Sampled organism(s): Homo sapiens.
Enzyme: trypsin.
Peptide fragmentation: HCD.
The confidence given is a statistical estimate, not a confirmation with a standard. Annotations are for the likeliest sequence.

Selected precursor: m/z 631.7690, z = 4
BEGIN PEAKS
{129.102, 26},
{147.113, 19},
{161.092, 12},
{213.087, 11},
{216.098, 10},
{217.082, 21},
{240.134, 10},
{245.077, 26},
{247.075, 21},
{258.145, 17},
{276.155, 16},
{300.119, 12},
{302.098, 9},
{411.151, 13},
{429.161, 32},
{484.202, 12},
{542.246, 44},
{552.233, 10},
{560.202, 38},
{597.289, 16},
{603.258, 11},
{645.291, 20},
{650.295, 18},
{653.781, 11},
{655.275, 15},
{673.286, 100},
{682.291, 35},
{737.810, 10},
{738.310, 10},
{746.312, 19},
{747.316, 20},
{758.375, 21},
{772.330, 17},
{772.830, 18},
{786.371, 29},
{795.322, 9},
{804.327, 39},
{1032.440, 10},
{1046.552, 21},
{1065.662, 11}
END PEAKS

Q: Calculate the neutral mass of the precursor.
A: 2523.047 Da, obtained as 4 × (m/z − 1.00728).

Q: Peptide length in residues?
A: A total of 22 residues.

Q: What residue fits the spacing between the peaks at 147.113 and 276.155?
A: The gap is 129.042, which matches glutamate (E), residue mass 129.043.

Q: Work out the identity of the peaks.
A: 147.113: y1; 276.155: y2; 552.233: y4; 746.312: y6; 603.258: y10^2; 653.781: y11^2; 682.291: y12^2; 804.327: y14^2; 542.246: b5; 673.286: b6; 786.371: b7; 1032.440: b9; 129.102: y1-H2O; 258.145: y2-H2O; 650.295: y12-CH4SO^2; 737.810: y13-H2O^2; 772.330: y14-CH4SO^2; 795.322: y14-H2O^2; 655.275: b6-H2O; 645.291: a6; 758.375: a7; 213.087: internal-PD; 217.082: internal-SE; 245.077: internal-DE; 247.075: internal-MD; 300.119: internal-PDS; 302.098: internal-DEG; 429.161: internal-PDSE; 560.202: internal-PDSEM; 738.310: y13-H2O^2 13C; 772.830: y14-CH4SO^2 13C

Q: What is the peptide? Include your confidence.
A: IPDSEMLMDEGTSDEKGHM(ox)EEK (almost certain, 98%)

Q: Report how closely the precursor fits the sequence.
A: Calculated m/z 631.7686 implies an error of +0.7 ppm.